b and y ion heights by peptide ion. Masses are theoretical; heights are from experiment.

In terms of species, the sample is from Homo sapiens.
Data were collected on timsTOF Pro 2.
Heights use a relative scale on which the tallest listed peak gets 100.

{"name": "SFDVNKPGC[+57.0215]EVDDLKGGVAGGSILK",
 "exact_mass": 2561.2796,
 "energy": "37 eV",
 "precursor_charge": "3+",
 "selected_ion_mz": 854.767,
 "peaks": {"665.372": [100, "y14 2+"], "493.803": [89, "y11 2+"], "550.345": [85, "y12 2+"], "858.504": [84, "y10"], "350.135": [61, "b3"], "779.428": [61, "y16 2+"], "574.356": [57, "y6"], "1233.557": [54, "b11"], "845.415": [52, "b8"], "691.341": [50, "b6"], "801.483": [50, "y9"], "1152.052": [49, "b23 2+"], "1000.528": [48, "y20 2+"], "881.409": [47, "b16 2+"], "1576.695": [47, "b14"], "517.334": [44, "y5"], "986.599": [43, "y11"], "936.480": [42, "y19 2+"], "563.246": [39, "b5"], "1095.510": [38, "b22 2+"], "732.309": [34, "b13 2+"], "744.461": [11, "y8"], "607.859": [11, "y13 2+"]}}

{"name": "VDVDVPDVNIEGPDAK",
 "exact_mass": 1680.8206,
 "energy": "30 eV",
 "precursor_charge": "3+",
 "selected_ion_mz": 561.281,
 "peaks": {"616.294": [100, "y6"], "528.266": [76, "b5"], "430.230": [66, "y4"], "429.198": [57, "b4"], "487.251": [49, "y5"], "577.788": [46, "y11 2+"], "471.748": [44, "y9 2+"], "729.378": [42, "y7"], "529.262": [40, "y10 2+"], "1154.569": [39, "y11"], "625.319": [38, "b6"], "953.457": [38, "b9"], "314.171": [32, "b3"], "839.415": [30, "b8"], "843.421": [28, "y8"], "740.346": [3, "b7"]}}

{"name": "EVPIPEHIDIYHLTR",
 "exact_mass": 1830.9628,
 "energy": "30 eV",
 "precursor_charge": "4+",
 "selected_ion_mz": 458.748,
 "peaks": {"917.484": [100, "y7"], "802.457": [78, "y6"], "389.251": [76, "y3"], "697.365": [72, "y11 2+"], "689.373": [70, "y5"], "584.317": [69, "y9 2+"], "263.658": [64, "y4 2+"], "229.118": [59, "b2"], "802.433": [59, "y13 2+"], "648.838": [56, "y10 2+"], "653.838": [54, "b11 2+"], "276.167": [52, "y2"], "459.246": [49, "y7 2+"], "515.788": [47, "y8 2+"], "915.493": [46, "b8"], "1030.568": [44, "y8"], "526.310": [42, "y4"], "1167.627": [25, "y9"], "802.409": [21, "b7"]}}

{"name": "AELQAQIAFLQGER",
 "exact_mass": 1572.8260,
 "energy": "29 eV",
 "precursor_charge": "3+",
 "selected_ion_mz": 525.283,
 "peaks": {"602.326": [100, "y5"], "410.719": [70, "y7 2+"], "489.242": [60, "y4"], "820.431": [52, "y7"], "749.394": [52, "y6"], "531.291": [52, "y9 2+"], "361.183": [42, "y3"], "641.325": [41, "b6"], "754.409": [28, "b7"], "933.515": [24, "y8"]}}

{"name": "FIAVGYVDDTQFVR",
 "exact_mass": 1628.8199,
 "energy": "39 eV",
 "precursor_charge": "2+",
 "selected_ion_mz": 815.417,
 "peaks": {"421.256": [100, "y3"], "549.314": [77, "y4"], "332.197": [67, "b3"], "488.287": [59, "b5"], "650.362": [45, "y5"], "979.484": [35, "y8"], "651.350": [16, "b6"], "1369.675": [9, "y12"]}}

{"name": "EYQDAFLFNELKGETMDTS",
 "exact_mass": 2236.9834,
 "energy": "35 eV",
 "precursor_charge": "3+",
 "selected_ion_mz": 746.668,
 "peaks": {"421.172": [100, "b3"], "981.456": [88, "y9"], "754.304": [87, "b6"], "867.388": [77, "b7"], "740.277": [71, "y7"], "607.236": [61, "b5"], "536.199": [59, "b4"], "1110.498": [48, "y10"], "1224.541": [44, "y11"], "1066.978": [43, "b18 2+"], "868.372": [31, "y8"]}}

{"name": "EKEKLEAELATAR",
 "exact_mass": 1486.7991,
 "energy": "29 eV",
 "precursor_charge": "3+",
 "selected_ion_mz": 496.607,
 "peaks": {"418.241": [100, "y4"], "258.145": [61, "b2"], "973.531": [54, "y9"], "531.325": [53, "y5"], "266.166": [51, "y5 2+"], "487.269": [51, "y9 2+"], "860.447": [50, "y8"], "615.838": [46, "y11 2+"], "828.446": [43, "b7"], "657.351": [38, "b12 2+"], "957.489": [35, "b8"], "628.366": [35, "b5"], "347.204": [34, "y3"], "731.405": [31, "y7"], "387.187": [28, "b3"], "660.367": [20, "y6"]}}

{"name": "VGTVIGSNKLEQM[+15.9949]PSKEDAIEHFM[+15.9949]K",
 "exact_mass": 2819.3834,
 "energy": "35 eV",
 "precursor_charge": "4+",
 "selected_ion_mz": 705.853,
 "peaks": {"724.348": [100, "y12 2+"], "258.145": [98, "b3"], "470.297": [78, "b5"], "707.318": [69, "y5"], "578.276": [68, "y4"], "613.841": [64, "b12 2+"], "1047.006": [64, "y17 2+"], "294.148": [63, "y2"], "1232.596": [62, "y21 2+"], "1001.002": [62, "b19 2+"], "820.402": [59, "y6"], "357.213": [49, "b4"], "527.319": [48, "b6"], "675.822": [46, "y11 2+"], "1006.466": [45, "y8"], "441.217": [37, "y3"], "965.483": [35, "b18 2+"], "856.489": [34, "b9"], "1135.509": [23, "y9"], "1176.054": [13, "y20 2+"], "779.401": [10, "b15 2+"]}}

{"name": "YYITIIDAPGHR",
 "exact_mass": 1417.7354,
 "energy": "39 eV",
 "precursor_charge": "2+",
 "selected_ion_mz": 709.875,
 "peaks": {"652.316": [100, "y6"], "327.134": [79, "b2"], "765.400": [75, "y7"], "979.532": [43, "y9"], "466.252": [43, "y4"], "537.289": [27, "y5"], "541.266": [25, "b4"], "312.178": [20, "y2"], "369.199": [17, "y3"], "1092.616": [17, "y10"], "767.434": [16, "b6"], "878.484": [16, "y8"], "654.350": [16, "b5"], "882.461": [15, "b7"], "440.218": [15, "b3"], "1255.679": [9, "y11"]}}

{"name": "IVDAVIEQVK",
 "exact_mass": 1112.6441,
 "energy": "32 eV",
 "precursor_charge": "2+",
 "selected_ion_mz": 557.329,
 "peaks": {"901.499": [100, "y8"], "616.366": [42, "y5"], "399.224": [40, "b4"], "503.282": [38, "y4"], "374.240": [35, "y3"], "498.292": [34, "b5"], "786.472": [32, "y7"], "715.435": [30, "y6"], "328.187": [27, "b3"], "1000.567": [25, "y9"]}}